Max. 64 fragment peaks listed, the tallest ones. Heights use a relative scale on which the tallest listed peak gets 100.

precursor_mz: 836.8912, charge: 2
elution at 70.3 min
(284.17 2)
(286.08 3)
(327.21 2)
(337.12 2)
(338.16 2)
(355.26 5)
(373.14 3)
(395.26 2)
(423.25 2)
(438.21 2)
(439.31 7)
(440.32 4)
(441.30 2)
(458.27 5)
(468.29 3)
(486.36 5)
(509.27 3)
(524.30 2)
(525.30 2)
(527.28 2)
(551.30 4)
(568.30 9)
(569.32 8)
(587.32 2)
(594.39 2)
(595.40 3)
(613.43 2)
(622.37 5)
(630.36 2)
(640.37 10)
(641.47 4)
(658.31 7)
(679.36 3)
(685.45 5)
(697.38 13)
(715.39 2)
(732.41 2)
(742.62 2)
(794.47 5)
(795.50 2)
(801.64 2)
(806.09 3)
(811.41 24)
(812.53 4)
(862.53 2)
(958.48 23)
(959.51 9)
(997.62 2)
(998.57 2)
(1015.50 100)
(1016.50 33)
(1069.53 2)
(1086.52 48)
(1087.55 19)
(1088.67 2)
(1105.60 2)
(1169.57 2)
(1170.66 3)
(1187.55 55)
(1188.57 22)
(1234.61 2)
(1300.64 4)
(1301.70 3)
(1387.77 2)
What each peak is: 338.16 [y2 +YR], 439.31 [y3 +T], 568.30 [y4 +E], 697.38 [y5 +E], 811.41 [y6 +N], 958.48 [y7 +F], 1015.50 [y8 +G], 1086.52 [y9 +A], 1187.55 [y10 +T], 594.39 [y10++], 1300.64 [y11 +L], 286.08 [b3 +LGD], 373.14 [b4 +S], 486.36 [b5 +L], 587.32 [b6 +T], 658.31 [b7 +A], 715.39 [b8 +G], 862.53 [b9 +F], 1105.60 [b11 +NE], 1234.61 [b12 +E], 551.30 [y4-NH3], 679.36 [y5-H2O], 794.47 [y6-NH3], 997.62 [y8-H2O], 1169.57 [y10-H2O], 355.26 [b4-H2O], 468.29 [b5-H2O], 640.37 [b7-H2O], 458.27 [a5], 641.47 [b7-H2O 13C], 795.50 [y6-NH3 13C], 812.53 [y6 13C], 1016.50 [y8 13C], 1188.57 [y10 13C], 1301.70 [y11 13C]
Likeliest peptide: LGDSLTAGFNEETYR (prob. 0.99)
Chemical formula: C72H109N19O27
Precursor mass error: -3.7 ppm
Backbone bonds with an ion: 11 of 14
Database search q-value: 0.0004

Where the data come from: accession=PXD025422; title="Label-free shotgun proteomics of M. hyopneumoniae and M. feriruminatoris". Species listed for the study: Mesomycoplasma hyopneumoniae 232 and Mycoplasma feriruminatoris. Sample conditions: strain: 232; material: cells; medium: Hayflick medium without glucose with 0.5% sodium pyruvate; time: 48 h growth. The proteins underwent trypsin digestion. Acquired on LTQ Orbitrap Velos with CID. The fragment scans are low resolution (about ±0.5 m/z).